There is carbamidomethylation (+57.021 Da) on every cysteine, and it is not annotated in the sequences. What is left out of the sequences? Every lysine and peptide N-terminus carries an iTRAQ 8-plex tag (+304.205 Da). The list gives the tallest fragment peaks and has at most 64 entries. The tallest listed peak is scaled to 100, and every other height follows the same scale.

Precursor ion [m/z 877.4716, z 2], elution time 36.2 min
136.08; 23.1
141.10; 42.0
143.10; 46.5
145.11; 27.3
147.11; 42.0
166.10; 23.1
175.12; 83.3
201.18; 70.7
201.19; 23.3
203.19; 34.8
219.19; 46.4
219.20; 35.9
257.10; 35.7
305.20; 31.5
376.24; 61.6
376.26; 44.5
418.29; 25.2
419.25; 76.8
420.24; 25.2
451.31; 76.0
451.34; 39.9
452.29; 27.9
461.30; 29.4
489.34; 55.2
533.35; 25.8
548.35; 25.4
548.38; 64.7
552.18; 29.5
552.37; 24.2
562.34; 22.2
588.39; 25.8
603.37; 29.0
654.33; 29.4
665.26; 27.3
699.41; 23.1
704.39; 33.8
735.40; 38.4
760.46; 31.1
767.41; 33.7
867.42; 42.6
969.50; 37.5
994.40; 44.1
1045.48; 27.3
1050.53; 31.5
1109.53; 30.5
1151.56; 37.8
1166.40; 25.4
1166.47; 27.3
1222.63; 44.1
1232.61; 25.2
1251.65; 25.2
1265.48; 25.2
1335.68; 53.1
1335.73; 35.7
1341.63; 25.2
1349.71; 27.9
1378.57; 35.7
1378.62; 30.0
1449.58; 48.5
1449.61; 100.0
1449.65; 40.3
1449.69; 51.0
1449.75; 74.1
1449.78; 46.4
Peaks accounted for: 175.12 y1, 419.25 b1, 603.37 b3, 704.39 y6, 1050.53 b7, 1151.56 y10, 1222.63 y11, 1335.68 y12
Candidate: NLAGFQDSILTDR
How sure: 90%
Alternatives: none close
Modifications: only the fixed ones
Calculated monoisotopic mass: 1752.9313 Da
Share of listed intensity explained: 16%
Cleavages seen: 5 of 12
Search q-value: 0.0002
Protein match: Conserved oligomeric Golgi complex subunit 7 (COG7, A0ABI7ZMU3)
Species: Felis catus
Measured neutral mass: 1752.929 Da
Order taken from the database: G4-D7, S8-D12

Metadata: The biological material was derived from Felis catus. The sample: time: 7 days post-infection. Protease: trypsin. Recorded on TripleTOF 5600.